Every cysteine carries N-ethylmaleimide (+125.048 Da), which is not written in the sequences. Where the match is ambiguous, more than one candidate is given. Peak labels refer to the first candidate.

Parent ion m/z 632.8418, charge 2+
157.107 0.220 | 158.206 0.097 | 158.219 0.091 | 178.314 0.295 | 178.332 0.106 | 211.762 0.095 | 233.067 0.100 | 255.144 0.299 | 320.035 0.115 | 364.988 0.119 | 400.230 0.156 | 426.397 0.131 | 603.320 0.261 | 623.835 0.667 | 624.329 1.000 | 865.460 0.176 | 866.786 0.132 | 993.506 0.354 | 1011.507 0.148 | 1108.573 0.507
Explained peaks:
400.230 y3 +QPR
1011.507 y9
1108.573 y10 +P
865.460 b8
993.506 b9 +Q
157.107 y1-H2O
255.144 y2-NH3
623.835 parent-H2O^2
624.329 parent-NH3^2
Match: RPGVPQTEQPR (highly likely)
Calculated monoisotopic mass: 1263.6684 Da; Precursor error: +0.5 ppm; Matched intensity: 70%; Bonds covered: 4 of 10; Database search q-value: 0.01; Observed mass: 1263.669 Da

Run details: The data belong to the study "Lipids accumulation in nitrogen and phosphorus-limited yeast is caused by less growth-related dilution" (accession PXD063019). The study's record names Yarrowia lipolytica and Rhodotorula toruloides. Proteolysis: trypsin. How were the ions fragmented? By HCD.